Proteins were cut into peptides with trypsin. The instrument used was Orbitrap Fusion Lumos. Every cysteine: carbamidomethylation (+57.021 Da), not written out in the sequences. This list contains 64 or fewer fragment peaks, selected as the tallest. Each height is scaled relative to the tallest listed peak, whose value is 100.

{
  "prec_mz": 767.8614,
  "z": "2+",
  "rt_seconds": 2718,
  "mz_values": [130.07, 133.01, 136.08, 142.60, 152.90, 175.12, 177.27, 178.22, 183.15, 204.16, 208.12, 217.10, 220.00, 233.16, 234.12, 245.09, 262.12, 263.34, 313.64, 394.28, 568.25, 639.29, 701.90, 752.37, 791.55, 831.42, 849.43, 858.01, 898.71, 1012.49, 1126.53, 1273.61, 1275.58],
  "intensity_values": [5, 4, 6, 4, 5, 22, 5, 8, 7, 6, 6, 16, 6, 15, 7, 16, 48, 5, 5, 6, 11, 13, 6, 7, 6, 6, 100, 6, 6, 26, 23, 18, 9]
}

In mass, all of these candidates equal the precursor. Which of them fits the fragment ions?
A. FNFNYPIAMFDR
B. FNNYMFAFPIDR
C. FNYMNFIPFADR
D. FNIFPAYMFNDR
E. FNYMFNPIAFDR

Result: A, FNFNYPIAMFDR.

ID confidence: 0.99
Ions assigned: 136.08 Imm-Y, 175.12 y1, 234.12 a2, 245.09 b2-NH3, 262.12 b2, 568.25 y4, 639.29 y5, 752.37 y6, 831.42 y7-H2O, 849.43 y7, 1012.49 y8, 1126.53 y9, 1273.61 y10